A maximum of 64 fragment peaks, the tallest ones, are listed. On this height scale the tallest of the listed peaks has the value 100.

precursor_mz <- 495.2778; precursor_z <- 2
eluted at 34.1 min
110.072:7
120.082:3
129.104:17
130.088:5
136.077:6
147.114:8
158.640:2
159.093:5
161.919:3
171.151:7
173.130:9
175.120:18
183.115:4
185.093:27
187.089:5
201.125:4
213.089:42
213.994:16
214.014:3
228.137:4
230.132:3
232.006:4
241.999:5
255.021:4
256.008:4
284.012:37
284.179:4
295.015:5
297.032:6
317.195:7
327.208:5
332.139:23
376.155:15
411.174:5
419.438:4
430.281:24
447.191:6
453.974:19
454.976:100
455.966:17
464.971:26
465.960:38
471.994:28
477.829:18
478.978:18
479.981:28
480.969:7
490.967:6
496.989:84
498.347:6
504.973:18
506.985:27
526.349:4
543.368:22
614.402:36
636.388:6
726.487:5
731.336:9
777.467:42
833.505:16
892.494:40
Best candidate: PDYAILAAR - very strong, 99%
Chemical formula: C45H72N12O13
Monoisotopic mass: 988.5342 Da
Matched intensity: 29%
Source protein: Ribonucleoside-diphosphate reductase large subunit (RRM1, P23921)
Taxon: Homo sapiens
Neutral mass: 988.541 Da
Residues the ladder does not order: none
Peak labels:
110.072:7 = none
120.082:3 = none
129.104:17 = none
130.088:5 = none
136.077:6 = imm(Y)
147.114:8 = none
158.640:2 = none
159.093:5 = none
161.919:3 = none
171.151:7 = none
173.130:9 = none
175.120:18 = y1
183.115:4 = none
185.093:27 = a2
187.089:5 = none
201.125:4 = none
213.089:42 = b2
213.994:16 = none
214.014:3 = none
228.137:4 = none
230.132:3 = none
232.006:4 = none
241.999:5 = none
255.021:4 = none
256.008:4 = none
284.012:37 = none
284.179:4 = none
295.015:5 = none
297.032:6 = none
317.195:7 = y3
327.208:5 = none
332.139:23 = none
376.155:15 = b3
411.174:5 = none
419.438:4 = none
430.281:24 = y4
447.191:6 = b4
453.974:19 = none
454.976:100 = none
455.966:17 = none
464.971:26 = none
465.960:38 = none
471.994:28 = none
477.829:18 = none
478.978:18 = none
479.981:28 = none
480.969:7 = none
490.967:6 = none
496.989:84 = none
498.347:6 = none
504.973:18 = none
506.985:27 = none
526.349:4 = none
543.368:22 = y5
614.402:36 = y6
636.388:6 = none
726.487:5 = none
731.336:9 = none
777.467:42 = y7
833.505:16 = none
892.494:40 = y8

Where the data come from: The biological source of the sample is Homo sapiens. The method of fragmentation was HCD.